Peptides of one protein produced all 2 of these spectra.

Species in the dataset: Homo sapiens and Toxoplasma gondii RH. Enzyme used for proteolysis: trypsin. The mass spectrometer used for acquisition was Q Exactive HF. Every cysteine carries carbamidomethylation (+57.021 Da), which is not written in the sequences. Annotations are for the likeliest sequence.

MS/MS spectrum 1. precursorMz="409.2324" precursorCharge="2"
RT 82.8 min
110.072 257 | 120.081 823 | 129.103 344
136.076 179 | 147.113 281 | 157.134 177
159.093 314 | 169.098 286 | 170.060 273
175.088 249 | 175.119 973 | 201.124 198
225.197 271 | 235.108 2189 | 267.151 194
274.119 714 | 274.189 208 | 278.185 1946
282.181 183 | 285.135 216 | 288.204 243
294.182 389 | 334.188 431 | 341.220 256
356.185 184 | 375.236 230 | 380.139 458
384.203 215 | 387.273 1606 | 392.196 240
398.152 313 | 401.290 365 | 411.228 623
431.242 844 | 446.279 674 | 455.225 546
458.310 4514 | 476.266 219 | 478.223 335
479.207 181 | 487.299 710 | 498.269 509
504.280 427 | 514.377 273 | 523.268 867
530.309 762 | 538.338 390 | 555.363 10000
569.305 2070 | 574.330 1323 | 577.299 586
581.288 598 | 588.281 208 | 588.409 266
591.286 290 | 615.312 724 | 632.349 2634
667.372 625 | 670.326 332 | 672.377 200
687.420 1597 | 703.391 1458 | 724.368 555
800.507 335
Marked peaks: 120.081 (F immonium); 169.098 (internal PA); 175.119 (y1); 235.108 (a2); 274.189 (y2); 278.185 (y5^2); 282.181 (internal PAI); 387.273 (y3); 458.310 (y4); 538.338 (y5-17); 555.363 (y5)
Best candidate: DFPAIVR, 99%

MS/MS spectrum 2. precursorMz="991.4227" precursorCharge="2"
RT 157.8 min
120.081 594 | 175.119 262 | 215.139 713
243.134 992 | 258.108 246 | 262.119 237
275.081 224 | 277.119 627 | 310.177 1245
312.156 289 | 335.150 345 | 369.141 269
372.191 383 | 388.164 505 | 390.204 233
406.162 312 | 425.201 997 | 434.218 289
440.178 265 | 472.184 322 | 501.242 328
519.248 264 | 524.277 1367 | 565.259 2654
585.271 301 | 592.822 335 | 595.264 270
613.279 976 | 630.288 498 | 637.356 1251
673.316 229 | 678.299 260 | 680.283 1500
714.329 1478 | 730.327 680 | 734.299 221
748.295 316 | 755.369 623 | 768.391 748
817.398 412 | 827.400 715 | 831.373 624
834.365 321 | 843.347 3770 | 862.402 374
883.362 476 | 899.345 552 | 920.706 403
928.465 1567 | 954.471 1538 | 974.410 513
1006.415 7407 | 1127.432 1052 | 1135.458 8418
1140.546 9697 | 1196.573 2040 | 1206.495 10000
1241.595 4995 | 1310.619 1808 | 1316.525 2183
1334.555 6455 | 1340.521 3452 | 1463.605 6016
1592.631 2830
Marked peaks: 120.081 (F immonium); 175.119 (y1); 215.139 (a2); 243.134 (b2); 258.108 (internal EQ); 277.119 (internal FE); 335.150 (y2); 372.191 (b3-18); 390.204 (b3); 406.162 (internal FEE); 434.218 (y3); 519.248 (b4); 565.259 (y4); 680.283 (y5); 843.347 (y6); 1006.415 (y7); 1135.458 (y8); 1206.495 (y9); 1334.555 (y10); 1463.605 (y11); 1592.631 (y12)
Best candidate: ELFEEQAEYYDMVCR, 99%

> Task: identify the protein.
Probable ATP-dependent 6-phosphofructokinase (BN1205_090400, B6KFH7, Toxoplasma gondii).

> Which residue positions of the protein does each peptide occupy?
DFPAIVR (632-638), ELFEEQAEYYDMVCR (1297-1311).

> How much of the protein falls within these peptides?
Sequence coverage is 2% (22 of 1399 residues).